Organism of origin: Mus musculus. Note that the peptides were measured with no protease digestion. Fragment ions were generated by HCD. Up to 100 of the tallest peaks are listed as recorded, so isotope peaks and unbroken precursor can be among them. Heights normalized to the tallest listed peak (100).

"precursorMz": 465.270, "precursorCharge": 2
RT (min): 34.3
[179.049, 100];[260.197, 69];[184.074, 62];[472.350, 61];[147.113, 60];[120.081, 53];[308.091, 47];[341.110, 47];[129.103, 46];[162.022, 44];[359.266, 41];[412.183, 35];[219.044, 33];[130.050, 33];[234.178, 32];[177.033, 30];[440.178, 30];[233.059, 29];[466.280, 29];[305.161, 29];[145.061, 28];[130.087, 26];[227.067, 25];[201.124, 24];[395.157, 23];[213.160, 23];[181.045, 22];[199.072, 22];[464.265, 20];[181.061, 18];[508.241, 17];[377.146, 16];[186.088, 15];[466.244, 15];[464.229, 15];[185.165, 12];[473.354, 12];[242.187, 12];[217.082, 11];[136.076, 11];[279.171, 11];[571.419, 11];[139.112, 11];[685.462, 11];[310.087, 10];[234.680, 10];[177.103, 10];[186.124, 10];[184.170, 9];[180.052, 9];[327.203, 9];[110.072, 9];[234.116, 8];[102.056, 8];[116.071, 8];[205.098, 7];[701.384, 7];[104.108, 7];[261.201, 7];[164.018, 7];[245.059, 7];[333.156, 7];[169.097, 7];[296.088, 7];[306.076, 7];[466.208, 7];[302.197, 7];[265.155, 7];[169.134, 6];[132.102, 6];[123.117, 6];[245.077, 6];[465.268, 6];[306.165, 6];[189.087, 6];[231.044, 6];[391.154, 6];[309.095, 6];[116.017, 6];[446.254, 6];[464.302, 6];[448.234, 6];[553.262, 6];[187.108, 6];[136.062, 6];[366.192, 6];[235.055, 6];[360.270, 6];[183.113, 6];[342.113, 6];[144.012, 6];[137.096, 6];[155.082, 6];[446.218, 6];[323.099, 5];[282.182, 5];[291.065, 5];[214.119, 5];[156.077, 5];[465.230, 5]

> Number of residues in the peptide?
Peptide length = 8 residues.

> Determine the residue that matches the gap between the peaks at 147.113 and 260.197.
Measured gap 113.084 versus residue mass 113.084: a match to leucine or isoleucine (L/I).

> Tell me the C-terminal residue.
K, that is, lysine.

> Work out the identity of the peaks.
y_1 +K (147.113), y_2 +L (260.197), y_3 +V (359.266), y_4 +L (472.350), y_5 +V (571.419), y_6 +N (685.462), b_2 +ED (245.077), y_1-H2O (129.103), y_1-NH3 (130.087), y_2-H2O (242.187), b_2-H2O (227.067), b_3-H2O (341.110), b_4-H2O (440.178), b_5-H2O (553.262), a_1 (102.056), a_2 (217.082), parent^2+ (465.268), internal NVL (327.203), y_2 13C (261.201), b_3-H2O 13C (342.113), y_3 13C (360.270), y_4 13C (473.354)

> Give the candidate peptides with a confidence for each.
EDNVLVLK
Confidence: secure, 99%

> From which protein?
Protein disulfide-isomerase (P4hb, P09103), residues 25 to 32.

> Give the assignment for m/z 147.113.
At m/z 147.113 the ion is y_1, which denotes the last residue (K), charge 1+.

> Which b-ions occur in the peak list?
b2.